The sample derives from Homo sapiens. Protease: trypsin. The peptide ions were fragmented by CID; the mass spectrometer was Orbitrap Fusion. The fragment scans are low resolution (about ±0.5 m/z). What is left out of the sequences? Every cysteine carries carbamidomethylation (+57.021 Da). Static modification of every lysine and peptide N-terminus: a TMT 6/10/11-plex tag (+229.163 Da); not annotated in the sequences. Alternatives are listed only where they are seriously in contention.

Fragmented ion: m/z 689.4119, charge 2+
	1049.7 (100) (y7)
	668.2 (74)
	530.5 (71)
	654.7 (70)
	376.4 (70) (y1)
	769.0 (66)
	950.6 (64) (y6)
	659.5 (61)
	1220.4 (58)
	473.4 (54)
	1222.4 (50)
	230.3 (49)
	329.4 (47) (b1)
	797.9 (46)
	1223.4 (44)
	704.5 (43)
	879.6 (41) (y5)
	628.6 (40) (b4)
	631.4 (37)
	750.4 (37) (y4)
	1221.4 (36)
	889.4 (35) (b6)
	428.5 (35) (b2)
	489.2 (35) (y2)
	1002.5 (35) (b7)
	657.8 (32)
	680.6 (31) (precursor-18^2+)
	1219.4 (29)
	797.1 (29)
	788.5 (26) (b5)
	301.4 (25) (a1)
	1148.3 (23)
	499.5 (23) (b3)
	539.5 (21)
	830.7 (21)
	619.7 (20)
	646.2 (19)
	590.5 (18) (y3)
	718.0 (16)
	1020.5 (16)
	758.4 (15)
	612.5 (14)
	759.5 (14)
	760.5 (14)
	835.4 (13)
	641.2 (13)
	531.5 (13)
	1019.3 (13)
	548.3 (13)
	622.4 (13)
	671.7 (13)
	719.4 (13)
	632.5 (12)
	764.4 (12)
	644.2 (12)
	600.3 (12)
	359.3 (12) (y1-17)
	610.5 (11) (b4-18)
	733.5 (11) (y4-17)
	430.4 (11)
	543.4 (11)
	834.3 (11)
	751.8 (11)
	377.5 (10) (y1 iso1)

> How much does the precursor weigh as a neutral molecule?
By the relation M = (m/z − 1.00728) × 2, M is 1376.809 Da.

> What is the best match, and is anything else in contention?
1) VVAECTLK - firm, 99%

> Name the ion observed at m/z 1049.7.
The peak at m/z 1049.7 belongs to y7, i.e. the last 7 residues (VAECTLK), charge 1+.

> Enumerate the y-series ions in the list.
y1, y2, y3, y4, y5, y6 and y7.

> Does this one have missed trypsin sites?
Missed cleavages: none.